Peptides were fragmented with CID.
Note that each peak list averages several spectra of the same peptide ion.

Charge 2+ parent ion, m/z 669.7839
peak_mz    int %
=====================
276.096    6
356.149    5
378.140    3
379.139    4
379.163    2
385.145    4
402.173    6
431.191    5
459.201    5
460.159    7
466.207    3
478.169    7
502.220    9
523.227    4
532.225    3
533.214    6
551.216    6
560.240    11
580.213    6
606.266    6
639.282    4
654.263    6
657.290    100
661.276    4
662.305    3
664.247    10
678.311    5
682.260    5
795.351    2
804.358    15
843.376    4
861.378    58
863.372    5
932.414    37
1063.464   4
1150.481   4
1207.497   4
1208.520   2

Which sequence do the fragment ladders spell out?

For the precursor at m/z 669.7839 in charge state 2+, the neutral mass is 1337.553 Da.

Series: y; read from: C-terminus; start: water plus a proton (19.018):
y? 356.149: +337.131 = a stretch that the mass alone does not identify
y? 560.240: +204.091 = possibly F + G
y? 657.290: +97.050 = P
y? 804.358: +147.068 = F
y? 861.378: +57.020 = G
y? 932.414: +71.036 = A
y? 1063.464: +131.050 = M
y? 1150.481: +87.017 = S
y? 1207.497: +57.016 = G
What is left from the last y ion to MH+: 131.06 = M

Stepping through the b ions from the N-terminus, beginning from a proton (1.007):
b? 276.096: +275.089 = possibly M(+15.99) + Q
b? 478.169: +202.073 = possibly A + M, or C + V, or D + S
b? 682.260: +204.091 = possibly F + G

From these steps alone: MGSMAGFP(204.091 Da)(337.131 Da).

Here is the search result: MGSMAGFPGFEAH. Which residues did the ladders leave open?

- GF: calculated 204.090, observed 204.091
- EAH: calculated 337.139, observed 337.131
Whole peptide: calculated 1337.553 Da, measured 1337.553.

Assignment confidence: near certain, 99%
Fragment ions:
m/z 276.096: b3
m/z 356.149: y3
m/z 431.191: y8^2+
m/z 460.159: b5-H2O
m/z 478.169: b5
m/z 502.220: internal-PGFEA
m/z 523.227: y10-H2O^2+
m/z 532.225: y10^2+
m/z 560.240: y5
m/z 639.282: y6-H2O
m/z 654.263: a7
m/z 657.290: y6
m/z 664.247: b7-H2O
m/z 682.260: b7
m/z 804.358: y7
m/z 843.376: y8-H2O
m/z 861.378: y8
m/z 932.414: y9
m/z 1063.464: y10
m/z 1150.481: y11
m/z 1207.497: y12
m/z 1208.520: y12 M+1